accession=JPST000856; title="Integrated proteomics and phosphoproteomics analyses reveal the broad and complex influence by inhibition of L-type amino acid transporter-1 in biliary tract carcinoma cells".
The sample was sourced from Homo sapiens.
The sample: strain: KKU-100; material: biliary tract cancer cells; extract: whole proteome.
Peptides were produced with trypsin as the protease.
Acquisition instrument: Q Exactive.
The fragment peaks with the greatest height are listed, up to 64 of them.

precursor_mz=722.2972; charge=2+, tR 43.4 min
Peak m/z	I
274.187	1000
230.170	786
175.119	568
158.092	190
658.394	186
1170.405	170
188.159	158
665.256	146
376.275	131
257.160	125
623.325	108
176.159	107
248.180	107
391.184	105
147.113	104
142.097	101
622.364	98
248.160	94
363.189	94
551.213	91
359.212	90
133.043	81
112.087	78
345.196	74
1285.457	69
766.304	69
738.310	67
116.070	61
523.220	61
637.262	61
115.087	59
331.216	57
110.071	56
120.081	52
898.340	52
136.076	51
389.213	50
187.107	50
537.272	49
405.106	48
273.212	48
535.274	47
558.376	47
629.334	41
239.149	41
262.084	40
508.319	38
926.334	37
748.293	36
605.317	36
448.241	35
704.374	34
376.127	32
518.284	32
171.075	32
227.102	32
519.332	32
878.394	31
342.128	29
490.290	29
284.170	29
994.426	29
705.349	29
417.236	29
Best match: [+229.1629]-C[+57.0215]C[+57.0215]N[+0.9840]TC[+57.0215]EDVR
Posterior probability: 99%
Alternatives: none in contention
Modified residues: a TMT 6/10/11-plex tag on the N-terminus, carbamidomethylation on C1, carbamidomethylation on C2, deamidation on N3 and carbamidomethylation on C5
Molecular formula: C51[13C]4H91N16[15N]O22S3
Intensity explained: 54%
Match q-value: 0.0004
Taxon: Homo sapiens
Observed mass: 1442.580 Da
Labelled peaks: y2 = 274.187; cleaved tag = 230.170; y1 = 175.119; y1-17 = 158.092; b7 = 1170.405; b3 = 665.256; y2-17 = 257.160; immonium C(cam) = 133.043; immonium R-17 = 112.087; b4 = 766.304; a4 = 738.310; a3 = 637.262; a5 = 898.340; y3 = 389.213; internal-C[+57.0215]ED = 405.106; b5 = 926.334; b4-18 = 748.293